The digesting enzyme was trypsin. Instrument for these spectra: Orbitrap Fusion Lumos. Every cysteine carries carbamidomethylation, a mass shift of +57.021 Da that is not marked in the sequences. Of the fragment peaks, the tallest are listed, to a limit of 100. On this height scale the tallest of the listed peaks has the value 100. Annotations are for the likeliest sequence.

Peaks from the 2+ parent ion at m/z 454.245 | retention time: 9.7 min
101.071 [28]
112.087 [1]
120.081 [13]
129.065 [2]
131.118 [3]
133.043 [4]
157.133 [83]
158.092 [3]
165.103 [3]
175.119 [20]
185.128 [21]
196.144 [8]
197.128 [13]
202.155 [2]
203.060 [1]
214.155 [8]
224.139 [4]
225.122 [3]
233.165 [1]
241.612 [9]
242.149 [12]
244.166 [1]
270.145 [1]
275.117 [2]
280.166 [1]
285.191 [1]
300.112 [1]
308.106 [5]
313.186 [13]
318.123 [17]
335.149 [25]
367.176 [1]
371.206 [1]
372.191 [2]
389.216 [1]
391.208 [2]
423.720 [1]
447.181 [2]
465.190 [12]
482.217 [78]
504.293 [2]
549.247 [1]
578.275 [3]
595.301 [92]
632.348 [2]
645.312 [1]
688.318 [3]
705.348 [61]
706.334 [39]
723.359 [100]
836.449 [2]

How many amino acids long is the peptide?
7 residues.

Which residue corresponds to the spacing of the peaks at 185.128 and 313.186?
Peak-to-peak difference 128.058; matches glutamine (Q), residue mass 128.059.

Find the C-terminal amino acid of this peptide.
Arginine [R].

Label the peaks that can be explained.
y1 +R 175.119
y2 +C 335.149
y3 +F 482.217
y4 +I 595.301
y5 +Q 723.359
y6 +L 836.449
b2 +AL 185.128
b3 +Q 313.186
y1-17 158.092
y2-17 318.123
y3-17 465.190
y4-17 578.275
y5-17 706.334
a2 157.133
a3 285.191
int. LQ-28 214.155
int. LQ 242.149
int. FC 308.106
int. QIF 389.216
int. QIFC 549.247
immonium Q 101.071
immonium R-17 112.087
immonium F 120.081
immonium C(cam) 133.043

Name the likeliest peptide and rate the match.
ALQIFCR [0.85]; ALQLFCR [0.10]
Leucine and isoleucine cannot be told apart here.

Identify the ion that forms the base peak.
m/z: 723.359 | Ion: y5 | Description: the last 5 residues (QIFCR), charge 1+

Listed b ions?
b2 and b3.

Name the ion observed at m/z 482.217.
The ion y3 accounts for m/z 482.217: the last 3 residues (FCR), charge 1+.